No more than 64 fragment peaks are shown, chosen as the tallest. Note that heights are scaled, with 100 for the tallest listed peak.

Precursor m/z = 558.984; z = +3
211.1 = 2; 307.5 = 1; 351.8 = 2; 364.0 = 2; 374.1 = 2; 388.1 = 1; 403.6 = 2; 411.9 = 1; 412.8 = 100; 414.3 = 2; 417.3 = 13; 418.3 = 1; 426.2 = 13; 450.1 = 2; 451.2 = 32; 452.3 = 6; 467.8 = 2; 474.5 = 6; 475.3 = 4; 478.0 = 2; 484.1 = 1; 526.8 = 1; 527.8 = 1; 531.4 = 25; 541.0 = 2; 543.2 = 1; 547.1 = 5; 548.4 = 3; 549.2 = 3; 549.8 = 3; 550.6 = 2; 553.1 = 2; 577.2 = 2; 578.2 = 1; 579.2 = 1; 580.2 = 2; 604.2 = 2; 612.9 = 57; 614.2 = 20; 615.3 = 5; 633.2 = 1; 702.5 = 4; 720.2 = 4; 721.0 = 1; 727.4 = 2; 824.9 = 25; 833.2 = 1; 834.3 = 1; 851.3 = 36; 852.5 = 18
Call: (itraq8)-GAAESMPLYK(itraq8) (99%)
Elemental formula: C61[13C]14H123N17[15N]2O21S; Calculated mass: 1673.9272 Da; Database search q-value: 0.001; From protein: Ribokinase (RBK1, P25332); Protein positions: 318-327; Species: Saccharomyces cerevisiae; Residues whose order the peaks leave open: G1-S5
Identified fragments:
412.8  y4^2
417.3  b6-H2O^2
426.2  b6^2
451.2  y1
452.3  y1 13C
474.5  b7^2
531.4  b8^2
553.1  p-H2O^3
612.9  b9^2
614.2  y2
615.3  y2 13C
720.2  b5
721.0  b5 13C
851.3  b6
852.5  b6 13C

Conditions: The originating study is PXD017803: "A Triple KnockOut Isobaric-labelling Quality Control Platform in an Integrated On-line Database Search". The sample under study is from Saccharomyces cerevisiae. Enzyme: trypsin. The method of fragmentation was CID. Low-resolution MS/MS; allow 0.5 m/z on fragment masses.